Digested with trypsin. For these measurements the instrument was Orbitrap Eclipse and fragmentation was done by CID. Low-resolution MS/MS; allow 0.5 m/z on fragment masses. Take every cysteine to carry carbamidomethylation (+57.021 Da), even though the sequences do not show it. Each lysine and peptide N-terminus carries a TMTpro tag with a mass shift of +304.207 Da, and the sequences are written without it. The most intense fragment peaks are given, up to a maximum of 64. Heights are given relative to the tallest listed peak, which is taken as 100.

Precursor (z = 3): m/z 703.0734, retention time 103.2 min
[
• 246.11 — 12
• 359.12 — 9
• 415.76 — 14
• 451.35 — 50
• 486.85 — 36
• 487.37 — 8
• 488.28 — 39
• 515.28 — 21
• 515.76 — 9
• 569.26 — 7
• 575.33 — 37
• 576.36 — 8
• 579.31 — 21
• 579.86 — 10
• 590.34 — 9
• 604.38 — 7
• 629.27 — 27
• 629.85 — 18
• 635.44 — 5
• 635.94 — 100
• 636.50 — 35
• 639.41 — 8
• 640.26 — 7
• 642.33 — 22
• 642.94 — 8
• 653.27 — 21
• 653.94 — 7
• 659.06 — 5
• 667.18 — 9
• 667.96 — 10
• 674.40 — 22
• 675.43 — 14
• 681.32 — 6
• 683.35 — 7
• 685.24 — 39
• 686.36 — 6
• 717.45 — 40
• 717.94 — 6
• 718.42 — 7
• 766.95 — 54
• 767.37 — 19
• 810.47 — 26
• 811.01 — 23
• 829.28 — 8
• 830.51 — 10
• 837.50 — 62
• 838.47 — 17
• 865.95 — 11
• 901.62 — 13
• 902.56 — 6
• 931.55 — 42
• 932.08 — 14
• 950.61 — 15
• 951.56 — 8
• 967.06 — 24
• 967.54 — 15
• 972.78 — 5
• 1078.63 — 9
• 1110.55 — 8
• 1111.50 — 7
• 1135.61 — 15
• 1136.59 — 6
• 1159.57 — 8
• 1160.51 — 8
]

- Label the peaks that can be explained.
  {"y2": 246.11, "y3": 359.12, "y4": 488.28, "y5": 575.33, "y6": 674.40, "y7": 837.50, "y8": 950.61, "y9": 1078.63, "y10": 1135.61, "y12(2+)": 639.41, "b5": 830.51, "b5(2+)": 415.76, "b6": 901.62, "b6(2+)": 451.35, "b7": 972.78, "b7(2+)": 486.85, "b8(2+)": 515.28, "b9(2+)": 579.31, "b10(2+)": 635.94, "b12(2+)": 766.95, "b13(2+)": 810.47, "b15(2+)": 931.55, "b16(2+)": 967.06, "b4 or b11(2+)": 717.45, "y5 M+1": 576.36, "y7 M+1": 838.47, "b6 M+1": 902.56, "y8 M+1": 951.56, "y10 M+1": 1136.59}

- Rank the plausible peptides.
  #1 IIGELAAGQLYVSELAR (confidence 99%)